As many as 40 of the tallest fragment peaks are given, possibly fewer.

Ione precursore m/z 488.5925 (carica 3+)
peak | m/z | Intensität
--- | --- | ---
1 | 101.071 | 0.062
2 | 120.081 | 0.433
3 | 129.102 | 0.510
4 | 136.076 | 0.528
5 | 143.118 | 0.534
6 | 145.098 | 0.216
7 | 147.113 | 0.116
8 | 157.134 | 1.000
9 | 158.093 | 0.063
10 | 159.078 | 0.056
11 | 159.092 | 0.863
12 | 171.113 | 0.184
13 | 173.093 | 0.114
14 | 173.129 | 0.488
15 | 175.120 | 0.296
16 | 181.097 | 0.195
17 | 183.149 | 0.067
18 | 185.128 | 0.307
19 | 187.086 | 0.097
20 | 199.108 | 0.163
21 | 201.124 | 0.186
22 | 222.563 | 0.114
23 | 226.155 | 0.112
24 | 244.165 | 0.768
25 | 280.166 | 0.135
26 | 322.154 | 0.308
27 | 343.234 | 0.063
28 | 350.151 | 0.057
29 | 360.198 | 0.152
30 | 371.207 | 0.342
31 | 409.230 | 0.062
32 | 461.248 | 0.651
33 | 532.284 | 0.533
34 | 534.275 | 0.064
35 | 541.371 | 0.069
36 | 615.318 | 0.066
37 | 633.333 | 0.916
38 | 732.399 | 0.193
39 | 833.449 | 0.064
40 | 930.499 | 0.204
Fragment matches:
y1 175.120
y3 360.198
y4 461.248
y5 532.284
y6 633.333
y7 732.399
y8 833.449
y9 930.499
b2 185.128
b3 371.207
b4 534.275
y1-17 158.093
y6-18 615.318
a2 157.134
internal-TA-28 145.098
internal-PT-28 171.113
internal-TA 173.093
internal-TV-28 173.129
internal-PT-18 181.097
internal-PT 199.108
internal-TV 201.124
internal-WY-28 322.154
internal-WY 350.151
imm. Y 136.076
imm. W 159.092
Possible sequences:
#1 ALWYPTVTATNAR | 99%
Formula: C67H102N18O19
Calculated mass: 1462.7569 Da
Error: -0.8 ppm
Bond coverage: 10 of 12
From protein: Luciferase-like domain-containing protein (BJF96_g5034, A0A2J8CJR5)
Protein positions: 290-302

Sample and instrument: This one is from Verticillium dahliae JR2. The study examines how the transcription factor Vta3 of the tomato wilt fungus Verticillium dahliae controls virulence genes and the regulator Mtf1. For proteomics, GFP-Trap pull-downs from the wild type, a free-GFP strain and a Vta3-GFP strain tested whether Mtf1 co-purifies with Vta3. Conditions of this sample: strain: JR2; material: mycelium; medium: potato dextrose medium; time: 5 days growth; extract: GFP-Trap pull-down eluate. The peptides come from proteins digested with trypsin. MS instrument: Q Exactive HF. Charge deconvolution was applied to those fragments whose charge was readable.